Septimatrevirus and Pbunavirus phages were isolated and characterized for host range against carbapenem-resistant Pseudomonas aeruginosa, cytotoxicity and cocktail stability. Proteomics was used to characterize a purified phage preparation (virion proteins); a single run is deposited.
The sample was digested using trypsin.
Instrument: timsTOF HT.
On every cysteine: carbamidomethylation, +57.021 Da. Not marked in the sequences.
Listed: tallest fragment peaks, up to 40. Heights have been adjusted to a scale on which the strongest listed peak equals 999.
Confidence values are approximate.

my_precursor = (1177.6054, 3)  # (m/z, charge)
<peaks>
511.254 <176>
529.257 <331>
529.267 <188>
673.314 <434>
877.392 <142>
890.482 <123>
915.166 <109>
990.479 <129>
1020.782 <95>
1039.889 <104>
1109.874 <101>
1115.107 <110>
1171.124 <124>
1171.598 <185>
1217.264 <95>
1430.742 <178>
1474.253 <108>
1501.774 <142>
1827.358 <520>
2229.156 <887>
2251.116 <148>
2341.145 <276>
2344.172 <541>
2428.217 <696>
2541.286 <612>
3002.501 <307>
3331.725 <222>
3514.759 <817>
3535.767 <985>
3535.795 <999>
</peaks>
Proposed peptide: EAQSLGSGFIISNDGYILTNNHVVADADEILVR
Confidence: 0.60
Close rivals: none close
Neutral mass: 3529.794 Da
Assignments: y22 2428.22 | y23 2541.29 | b7 673.31 | b5 529.26 | y28 3002.50 | y21 2341.15 | prec-H2O^3+ 1171.60 | b5-H2O 511.25 | b9 877.39 | y28^2+ 1501.77 | b10 990.48